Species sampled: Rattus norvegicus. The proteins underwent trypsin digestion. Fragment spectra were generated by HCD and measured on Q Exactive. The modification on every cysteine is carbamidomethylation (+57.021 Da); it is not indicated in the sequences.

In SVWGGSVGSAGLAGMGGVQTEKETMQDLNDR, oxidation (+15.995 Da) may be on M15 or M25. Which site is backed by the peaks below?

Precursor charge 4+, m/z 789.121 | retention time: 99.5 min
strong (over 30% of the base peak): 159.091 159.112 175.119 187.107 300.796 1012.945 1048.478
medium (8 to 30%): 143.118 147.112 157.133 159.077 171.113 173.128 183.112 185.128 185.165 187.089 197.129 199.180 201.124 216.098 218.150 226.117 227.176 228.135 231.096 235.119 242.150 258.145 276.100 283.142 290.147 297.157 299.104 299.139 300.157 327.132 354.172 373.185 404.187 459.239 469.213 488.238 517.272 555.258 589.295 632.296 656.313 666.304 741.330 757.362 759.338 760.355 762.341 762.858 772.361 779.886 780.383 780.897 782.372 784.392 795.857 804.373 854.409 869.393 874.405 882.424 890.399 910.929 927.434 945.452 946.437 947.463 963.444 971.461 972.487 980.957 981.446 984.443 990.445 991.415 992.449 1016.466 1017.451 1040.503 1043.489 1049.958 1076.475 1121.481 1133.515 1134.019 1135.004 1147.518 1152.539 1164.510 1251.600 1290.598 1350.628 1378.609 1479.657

The peptide is SVWGGSVGSAGLAGM(ox)GGVQTEKETMQDLNDR; the site is M15. With the modification on M15 there is a fit to y16++ at 910.929, y8 at 992.449 and y9 at 1121.481; with it on M25 there is not.

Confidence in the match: near certain, 99%
Peak labels: 175.119 y1, 290.147 y2, 404.187 y3, 517.272 y4, 632.296 y5, 760.355 y6, 992.449 y8, 1121.481 y9, 1378.609 y11, 1479.657 y12, 804.373 y13++, 882.424 y15++, 910.929 y16++, 984.443 y17++, 1012.945 y18++, 1048.478 y19++, 1133.515 y21++, 1290.598 y25++, 187.107 b2, 373.185 b3, 945.452 b11, 795.857 y13-NH3++, 980.957 y18-CH4SO++, 1016.466 y19-CH4SO++, 469.213 b5-H2O, 927.434 b11-H2O, 1040.503 b12-H2O, 159.112 a2, 143.118 internal GL-CO, 157.133 internal LA-CO, 159.077 internal SA, 171.113 internal GL, 185.128 internal LA, 216.098 internal GSA, 228.135 internal VQ, 231.096 internal TE, 242.150 internal AGL, 258.145 internal EK, 276.100 internal AGM(ox), 159.091 imm(W), 1134.019 y21++ 13C